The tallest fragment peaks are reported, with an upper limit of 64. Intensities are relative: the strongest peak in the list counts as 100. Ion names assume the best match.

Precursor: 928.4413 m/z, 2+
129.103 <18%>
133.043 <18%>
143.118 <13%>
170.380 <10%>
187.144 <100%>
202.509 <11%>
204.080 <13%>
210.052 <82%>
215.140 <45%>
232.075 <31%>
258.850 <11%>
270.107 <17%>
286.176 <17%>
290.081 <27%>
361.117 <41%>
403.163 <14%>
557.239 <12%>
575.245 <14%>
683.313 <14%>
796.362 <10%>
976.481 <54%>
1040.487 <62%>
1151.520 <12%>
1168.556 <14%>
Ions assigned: 683.313 (y6), 1040.487 (y9 +PM[+15.9949]L), 1168.556 (y10 +Q), 215.140 (b2 +TI), 286.176 (b3 +A), 575.245 (b5 +C[+57.0215]E), 129.103 (y1-18), 1151.520 (y10-17), 557.239 (b5-18), 187.144 (a2), 204.080 (int(AC[+57.0215]-28)), 232.075 (int(AC[+57.0215])), 290.081 (int(C[+57.0215]E)), 361.117 (int(AC[+57.0215]E)), 403.163 (int(C[+57.0215]EI)), 133.043 (immonium C(cam))
Proposed peptide: TIAC[+57.0215]EIQPM[+15.9949]LC[+57.0215]GTAFK [0.90]
Monoisotopic mass: 1854.8678 Da | Intensity explained: 68% | Backbone bonds with an ion: 6 of 15 | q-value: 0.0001 | Protein: Elongation factor G (fusA, Q0K611) | Residues: 256-271 | Species: Cupriavidus necator | Measured neutral mass: 1854.868 Da | Residues the ladder does not order: T1-I2, C4-E5, P8-L10, C11-K16

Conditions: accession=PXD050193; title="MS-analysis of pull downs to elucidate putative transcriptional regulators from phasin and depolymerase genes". Species: Cupriavidus necator H16. Sample details: strain: Re2058/pCB113 (derived from H16); material: promoter pull-down eluate from crude protein extract; medium: mineral salts medium with canola oil and urea; treatment: promoter DNA pull-down. Digestion protease: trypsin. The mass spectrometer used for acquisition was Q Exactive HF. Multiply charged fragments may be listed at their singly charged m/z, since the data were charge-deconvoluted.